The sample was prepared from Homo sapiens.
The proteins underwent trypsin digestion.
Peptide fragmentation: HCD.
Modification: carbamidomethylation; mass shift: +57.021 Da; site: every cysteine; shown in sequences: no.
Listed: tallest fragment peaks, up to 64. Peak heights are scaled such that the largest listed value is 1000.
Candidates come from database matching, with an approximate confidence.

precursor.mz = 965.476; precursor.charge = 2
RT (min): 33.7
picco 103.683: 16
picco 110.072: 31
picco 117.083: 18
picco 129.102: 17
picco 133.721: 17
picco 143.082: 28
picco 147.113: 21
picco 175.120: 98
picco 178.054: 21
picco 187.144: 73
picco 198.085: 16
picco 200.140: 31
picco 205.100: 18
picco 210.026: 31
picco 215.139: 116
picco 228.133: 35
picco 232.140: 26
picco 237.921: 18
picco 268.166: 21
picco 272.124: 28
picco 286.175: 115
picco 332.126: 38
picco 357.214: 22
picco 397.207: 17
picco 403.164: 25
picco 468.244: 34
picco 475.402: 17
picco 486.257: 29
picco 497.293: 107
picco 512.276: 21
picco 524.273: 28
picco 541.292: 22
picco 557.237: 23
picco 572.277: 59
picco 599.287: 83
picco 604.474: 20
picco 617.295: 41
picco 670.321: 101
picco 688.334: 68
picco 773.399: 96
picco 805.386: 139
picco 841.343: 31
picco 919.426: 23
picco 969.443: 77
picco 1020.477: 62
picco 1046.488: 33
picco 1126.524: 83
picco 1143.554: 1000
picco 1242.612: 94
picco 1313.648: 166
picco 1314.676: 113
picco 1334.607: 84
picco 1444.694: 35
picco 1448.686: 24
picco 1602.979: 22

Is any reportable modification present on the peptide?
No modifications to list.

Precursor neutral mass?
Using (m/z − 1.00728) × 2, the mass is 1928.937 Da.

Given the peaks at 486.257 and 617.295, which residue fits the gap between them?
Taking the difference yields 131.038, in agreement with methionine (M), residue mass 131.040.

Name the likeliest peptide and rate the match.
TLAAEMAVPGSEFEGHKR - firm

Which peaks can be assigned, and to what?
y1 at 175.120; y4 at 497.293; y6 at 773.399; y9 at 1046.488; y10 at 1143.554; y10^2 at 572.277; y11 at 1242.612; y12 at 1313.648; y13 at 1444.694; b2 at 215.139; b3 at 286.175; b4 at 357.214; b5 at 486.257; b6 at 617.295; b7 at 688.334; y10-NH3 at 1126.524; b3-H2O at 268.166; b5-H2O at 468.244; b6-H2O at 599.287; b7-H2O at 670.321; a2 at 187.144; AA internal at 143.082; AAE internal at 272.124; AEM internal at 332.126; AAEM internal at 403.164; imm. H at 110.072

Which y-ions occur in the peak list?
y1, y4, y6, y9, y10, y11, y12 and y13.

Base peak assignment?
Ion y10 is the peak at m/z 1143.554: the last 10 residues (PGSEFEGHKR), charge 1+.

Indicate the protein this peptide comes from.
Microtubule organization protein AKNA (AKNA, Q7Z591), residues 1014 to 1031.

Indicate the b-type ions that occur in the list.
b2, b3, b4, b5, b6 and b7.